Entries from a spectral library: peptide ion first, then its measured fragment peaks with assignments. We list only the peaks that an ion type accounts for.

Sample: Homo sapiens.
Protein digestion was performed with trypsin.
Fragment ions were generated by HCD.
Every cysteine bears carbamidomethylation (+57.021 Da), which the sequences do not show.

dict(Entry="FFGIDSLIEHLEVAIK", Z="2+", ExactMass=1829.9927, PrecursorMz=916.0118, mz=[120.082,129.103,130.088,143.119,147.114,171.114,260.199,267.151,295.147,316.152,331.236,352.168,380.196,430.306,433.212,437.258,465.251,509.238,559.351,580.290,626.371,649.304,672.432,683.889,752.401,768.941,780.405,809.495,842.479,920.524,921.518,938.537,1051.621,1164.707,1251.747,1272.660,1366.771,1401.718,1500.782,1536.876,1571.822,1684.926], RelativeIntensity=[77,13,15,9,31,5,19,97,60,4,29,100,7,22,18,30,7,7,19,11,7,8,21,12,7,36,10,31,17,8,8,55,58,18,32,10,63,11,11,27,13,7], label=["Imm-F","y1-H2O","y1-NH3","int(GI-CO)","y1","int(GI)","y2","a2","b2","int(IDS)","y3","b3","int(IEH)","y4","int(FGID)","a4","b4","int(EHLE)","y5","b10²⁺","y11²⁺","b6-H2O","y6","y12²⁺","a7","y14²⁺","b7","y7","y15²⁺","y8-H2O","y8-NH3","y8","y9","y10","y11","b11","y12","b12","b13","y14","b14","b15"])
Est. probability: 0.99

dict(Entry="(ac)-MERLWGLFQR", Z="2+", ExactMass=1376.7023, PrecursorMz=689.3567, mz=[112.087,120.081,146.063,157.108,158.092,159.091,174.058,175.119,276.134,286.150,303.178,431.205,433.218,442.175,450.244,459.202,529.798,538.313,555.258,563.330,572.285,620.352,680.347,730.367,741.340,758.365,789.400,806.430,815.386,900.470,919.510,928.469,1047.546,1058.582,1075.536,1175.602,1187.630,1203.595], RelativeIntensity=[5,31,13,3,15,3,19,100,23,30,18,5,36,15,29,61,4,62,52,14,25,90,36,9,9,33,5,80,24,11,54,58,13,9,37,11,9,45], label=["Imm-R-NH3","Imm-F","a1","y1-H2O","y1-NH3","Imm-W","b1","y1","int(FQ)","y2-NH3","y2","a3","y3-NH3","b3-NH3","y3","b3","y8-NH3²⁺","y8²⁺","b4-NH3","y4","b4","y5","precursor-H2O²⁺","a5","b5-NH3","b5","y6-NH3","y6","b6","a7","y7","b7","a8","y8-NH3","b8","a9","y9-NH3","b9"])
Est. probability: 0.99